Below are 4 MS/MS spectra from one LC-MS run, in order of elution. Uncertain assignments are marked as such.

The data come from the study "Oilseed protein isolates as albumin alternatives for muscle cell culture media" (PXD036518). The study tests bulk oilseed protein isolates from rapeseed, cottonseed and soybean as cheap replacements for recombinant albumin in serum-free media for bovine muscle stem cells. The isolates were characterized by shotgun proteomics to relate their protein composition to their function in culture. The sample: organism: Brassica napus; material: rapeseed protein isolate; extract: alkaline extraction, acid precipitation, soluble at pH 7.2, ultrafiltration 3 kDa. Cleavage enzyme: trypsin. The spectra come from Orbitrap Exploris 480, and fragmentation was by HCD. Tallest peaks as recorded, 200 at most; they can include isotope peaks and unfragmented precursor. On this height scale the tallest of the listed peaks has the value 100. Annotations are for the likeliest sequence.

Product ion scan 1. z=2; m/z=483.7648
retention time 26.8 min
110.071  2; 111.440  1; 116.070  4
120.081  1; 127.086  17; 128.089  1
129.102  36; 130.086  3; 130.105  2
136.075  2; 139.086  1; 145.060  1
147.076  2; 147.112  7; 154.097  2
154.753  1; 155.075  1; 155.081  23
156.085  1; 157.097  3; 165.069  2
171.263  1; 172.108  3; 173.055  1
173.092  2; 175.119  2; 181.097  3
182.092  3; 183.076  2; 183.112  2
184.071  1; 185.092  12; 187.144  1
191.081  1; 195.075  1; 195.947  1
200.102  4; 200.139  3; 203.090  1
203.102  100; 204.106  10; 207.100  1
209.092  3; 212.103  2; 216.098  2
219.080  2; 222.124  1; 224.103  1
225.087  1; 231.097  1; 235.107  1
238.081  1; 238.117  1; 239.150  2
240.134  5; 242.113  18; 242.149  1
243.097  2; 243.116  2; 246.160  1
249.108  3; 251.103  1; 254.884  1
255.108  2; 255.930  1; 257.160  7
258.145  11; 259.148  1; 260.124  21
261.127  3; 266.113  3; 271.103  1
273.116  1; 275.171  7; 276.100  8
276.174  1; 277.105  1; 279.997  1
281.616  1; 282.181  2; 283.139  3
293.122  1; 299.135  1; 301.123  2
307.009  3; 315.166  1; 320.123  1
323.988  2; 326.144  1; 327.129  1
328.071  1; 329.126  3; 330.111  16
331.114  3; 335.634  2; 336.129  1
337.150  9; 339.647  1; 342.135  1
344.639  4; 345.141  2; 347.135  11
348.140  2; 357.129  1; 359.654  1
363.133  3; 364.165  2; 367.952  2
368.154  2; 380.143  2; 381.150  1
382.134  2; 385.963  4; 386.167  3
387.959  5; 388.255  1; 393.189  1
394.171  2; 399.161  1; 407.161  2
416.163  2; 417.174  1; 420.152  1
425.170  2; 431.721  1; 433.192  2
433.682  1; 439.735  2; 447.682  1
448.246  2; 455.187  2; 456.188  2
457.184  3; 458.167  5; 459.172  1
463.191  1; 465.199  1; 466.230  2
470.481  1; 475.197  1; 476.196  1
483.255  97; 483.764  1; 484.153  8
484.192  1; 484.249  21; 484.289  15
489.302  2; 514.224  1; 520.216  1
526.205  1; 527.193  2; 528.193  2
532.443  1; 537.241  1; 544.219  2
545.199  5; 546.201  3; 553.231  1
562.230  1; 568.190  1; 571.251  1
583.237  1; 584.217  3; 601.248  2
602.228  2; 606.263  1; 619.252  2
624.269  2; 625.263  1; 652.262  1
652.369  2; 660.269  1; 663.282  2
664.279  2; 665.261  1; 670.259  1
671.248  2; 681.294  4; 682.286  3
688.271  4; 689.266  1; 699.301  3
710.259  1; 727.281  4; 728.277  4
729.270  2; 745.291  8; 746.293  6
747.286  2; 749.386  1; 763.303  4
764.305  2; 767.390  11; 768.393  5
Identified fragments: [(147.112, "y1"), (275.171, "y2"), (388.255, "y3"), (489.302, "y4"), (652.369, "y5"), (767.390, "y6"), (448.246, "y7²⁺"), (200.139, "b2"), (315.166, "b3"), (129.102, "y1-H2O"), (130.086, "y1-NH3"), (257.160, "y2-H2O"), (258.145, "y2-NH3"), (749.386, "y6-H2O"), (439.735, "y7-NH3²⁺"), (183.112, "b2-NH3"), (483.764, "prec²⁺"), (136.075, "immonium Y"), (130.105, "y1-H2O+i"), (259.148, "y2-NH3+i"), (276.174, "y2+i"), (768.393, "y6+i")]
Plausible peptides:
* AKDYTLQK (90%)
Chemical formula: C43H71N11O14
Backbone bonds with an ion: 7 of 7

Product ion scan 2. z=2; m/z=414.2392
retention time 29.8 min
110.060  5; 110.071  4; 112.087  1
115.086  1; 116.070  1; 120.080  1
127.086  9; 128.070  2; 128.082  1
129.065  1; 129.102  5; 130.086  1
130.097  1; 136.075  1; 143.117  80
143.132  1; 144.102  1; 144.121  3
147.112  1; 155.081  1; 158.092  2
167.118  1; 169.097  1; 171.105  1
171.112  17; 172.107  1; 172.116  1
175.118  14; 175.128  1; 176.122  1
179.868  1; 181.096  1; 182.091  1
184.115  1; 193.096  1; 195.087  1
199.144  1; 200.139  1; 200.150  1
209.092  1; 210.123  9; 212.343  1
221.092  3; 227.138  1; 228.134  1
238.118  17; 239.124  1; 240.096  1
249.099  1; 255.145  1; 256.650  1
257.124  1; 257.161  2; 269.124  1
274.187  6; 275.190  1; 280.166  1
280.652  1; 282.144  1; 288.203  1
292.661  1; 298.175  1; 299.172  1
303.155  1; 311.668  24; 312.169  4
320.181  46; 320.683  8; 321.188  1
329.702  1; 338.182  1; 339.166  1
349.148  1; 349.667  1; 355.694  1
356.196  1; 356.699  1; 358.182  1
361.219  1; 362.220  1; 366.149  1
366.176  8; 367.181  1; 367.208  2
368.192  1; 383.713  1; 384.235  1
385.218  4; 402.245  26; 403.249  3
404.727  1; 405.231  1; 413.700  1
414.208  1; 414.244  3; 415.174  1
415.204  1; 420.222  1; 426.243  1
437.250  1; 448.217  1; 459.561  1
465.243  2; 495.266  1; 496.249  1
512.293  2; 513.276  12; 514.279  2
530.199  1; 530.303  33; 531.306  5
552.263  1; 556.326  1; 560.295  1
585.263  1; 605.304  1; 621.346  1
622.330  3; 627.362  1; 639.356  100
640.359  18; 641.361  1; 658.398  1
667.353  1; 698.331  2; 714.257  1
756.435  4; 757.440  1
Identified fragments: none made
Plausible peptides: unknown

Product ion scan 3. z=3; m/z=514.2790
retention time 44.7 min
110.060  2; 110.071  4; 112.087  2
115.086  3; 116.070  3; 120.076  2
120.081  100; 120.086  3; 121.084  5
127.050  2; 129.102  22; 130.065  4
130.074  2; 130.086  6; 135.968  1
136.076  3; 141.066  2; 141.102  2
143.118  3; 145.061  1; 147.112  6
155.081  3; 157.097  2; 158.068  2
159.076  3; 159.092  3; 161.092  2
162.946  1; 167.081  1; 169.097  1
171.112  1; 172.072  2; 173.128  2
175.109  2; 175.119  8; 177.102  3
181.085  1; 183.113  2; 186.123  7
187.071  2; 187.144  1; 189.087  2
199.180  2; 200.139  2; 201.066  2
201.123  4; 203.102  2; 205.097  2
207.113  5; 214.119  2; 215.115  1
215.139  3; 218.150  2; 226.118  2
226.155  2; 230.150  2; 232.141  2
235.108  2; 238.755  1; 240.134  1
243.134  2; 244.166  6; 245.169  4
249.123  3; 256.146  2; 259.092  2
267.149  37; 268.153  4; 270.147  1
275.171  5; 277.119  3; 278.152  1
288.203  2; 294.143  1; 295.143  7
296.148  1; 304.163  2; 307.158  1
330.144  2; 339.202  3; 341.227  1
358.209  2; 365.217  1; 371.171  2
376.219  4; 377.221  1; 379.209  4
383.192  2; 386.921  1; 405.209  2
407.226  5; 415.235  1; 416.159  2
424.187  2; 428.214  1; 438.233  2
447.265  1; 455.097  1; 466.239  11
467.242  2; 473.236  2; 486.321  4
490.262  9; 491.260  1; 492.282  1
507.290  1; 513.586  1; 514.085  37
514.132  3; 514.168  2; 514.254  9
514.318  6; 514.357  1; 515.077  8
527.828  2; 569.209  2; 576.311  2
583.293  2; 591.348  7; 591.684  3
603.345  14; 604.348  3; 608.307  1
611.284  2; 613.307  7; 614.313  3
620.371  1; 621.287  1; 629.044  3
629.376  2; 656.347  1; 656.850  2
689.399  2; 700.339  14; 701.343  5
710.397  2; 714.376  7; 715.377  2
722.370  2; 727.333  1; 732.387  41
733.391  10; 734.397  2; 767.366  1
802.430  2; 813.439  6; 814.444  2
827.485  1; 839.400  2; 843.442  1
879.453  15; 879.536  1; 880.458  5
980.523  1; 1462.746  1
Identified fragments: [(175.119, "y1"), (232.141, "y2"), (379.209, "y3"), (466.239, "y4"), (613.307, "y5"), (307.158, "y5²⁺"), (700.339, "y6"), (656.347, "y11²⁺"), (230.150, "b2"), (215.115, "y2-NH3"), (583.293, "y10-H2O²⁺"), (171.112, "b3-NH3²⁺"), (710.397, "b6-H2O"), (371.171, "int(PWS)"), (112.087, "immonium R-NH3"), (120.081, "immonium F"), (159.092, "immonium W"), (121.084, "immonium F+i"), (467.242, "y4+i"), (614.313, "y5+i"), (656.850, "y11²⁺+i"), (701.343, "y6+i")]
Plausible peptides:
* TKKPWSLSFSFGR (95%)
Chemical formula: C73H109N19O18
Backbone bonds with an ion: 7 of 12

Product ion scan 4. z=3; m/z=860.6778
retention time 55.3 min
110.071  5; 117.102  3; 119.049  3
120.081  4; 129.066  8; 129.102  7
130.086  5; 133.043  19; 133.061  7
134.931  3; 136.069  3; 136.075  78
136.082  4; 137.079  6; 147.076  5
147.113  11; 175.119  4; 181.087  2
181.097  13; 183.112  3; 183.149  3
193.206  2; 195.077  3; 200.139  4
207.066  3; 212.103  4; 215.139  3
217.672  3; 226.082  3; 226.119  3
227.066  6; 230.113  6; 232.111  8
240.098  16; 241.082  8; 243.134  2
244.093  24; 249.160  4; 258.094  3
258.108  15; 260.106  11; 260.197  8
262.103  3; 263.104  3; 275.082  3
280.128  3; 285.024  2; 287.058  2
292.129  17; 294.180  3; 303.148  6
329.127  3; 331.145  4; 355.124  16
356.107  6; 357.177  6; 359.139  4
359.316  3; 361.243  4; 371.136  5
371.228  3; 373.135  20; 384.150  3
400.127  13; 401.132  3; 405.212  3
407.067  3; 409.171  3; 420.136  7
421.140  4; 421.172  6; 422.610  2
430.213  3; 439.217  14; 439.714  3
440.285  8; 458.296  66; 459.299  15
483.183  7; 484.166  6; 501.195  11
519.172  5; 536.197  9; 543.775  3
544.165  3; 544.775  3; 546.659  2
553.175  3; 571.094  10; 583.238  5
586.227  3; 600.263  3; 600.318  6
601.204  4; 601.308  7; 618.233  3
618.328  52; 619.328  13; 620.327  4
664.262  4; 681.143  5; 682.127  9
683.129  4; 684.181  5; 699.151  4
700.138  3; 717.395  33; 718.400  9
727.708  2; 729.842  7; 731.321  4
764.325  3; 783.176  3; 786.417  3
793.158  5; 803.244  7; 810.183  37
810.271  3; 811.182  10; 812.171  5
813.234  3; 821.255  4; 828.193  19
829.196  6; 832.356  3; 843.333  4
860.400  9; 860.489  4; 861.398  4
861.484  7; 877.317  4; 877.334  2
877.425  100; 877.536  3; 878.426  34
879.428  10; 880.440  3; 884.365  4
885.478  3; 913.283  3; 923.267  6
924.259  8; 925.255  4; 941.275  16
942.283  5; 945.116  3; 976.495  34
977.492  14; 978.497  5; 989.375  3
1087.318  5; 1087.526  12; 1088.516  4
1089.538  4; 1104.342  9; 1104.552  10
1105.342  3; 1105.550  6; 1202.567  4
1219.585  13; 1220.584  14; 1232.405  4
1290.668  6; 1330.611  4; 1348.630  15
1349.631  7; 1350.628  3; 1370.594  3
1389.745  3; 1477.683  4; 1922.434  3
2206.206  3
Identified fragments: none made
Plausible peptides: unknown